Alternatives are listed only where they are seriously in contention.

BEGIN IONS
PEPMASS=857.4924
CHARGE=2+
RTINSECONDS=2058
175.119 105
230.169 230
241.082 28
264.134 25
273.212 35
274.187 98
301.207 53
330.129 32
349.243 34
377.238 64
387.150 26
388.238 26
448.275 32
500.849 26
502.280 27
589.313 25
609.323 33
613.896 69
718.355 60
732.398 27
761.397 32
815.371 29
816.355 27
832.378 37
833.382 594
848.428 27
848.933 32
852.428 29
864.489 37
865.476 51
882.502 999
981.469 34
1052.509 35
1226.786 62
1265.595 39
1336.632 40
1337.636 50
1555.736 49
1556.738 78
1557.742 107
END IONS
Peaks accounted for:
1226.786: y7
613.896: y7++
330.129: b3
387.150: b4
241.082: b2-H2O
230.169: cleaved tag
Potential peptides:
#1 (ac)-SEAGTPEGPIK(tmt)K(tmt) [90%]
Matched intensity: 13%; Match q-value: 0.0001; Species: Mus musculus; Neutral mass: 1712.970 Da

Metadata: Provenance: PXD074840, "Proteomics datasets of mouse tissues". The sample is from Mus musculus. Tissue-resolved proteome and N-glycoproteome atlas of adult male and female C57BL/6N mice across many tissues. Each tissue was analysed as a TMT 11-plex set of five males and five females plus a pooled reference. The sample: strain: C57BL/6N; sex: male and female mixed in TMT set. Digested with trypsin. Instrument and fragmentation method: Orbitrap Exploris 240, HCD.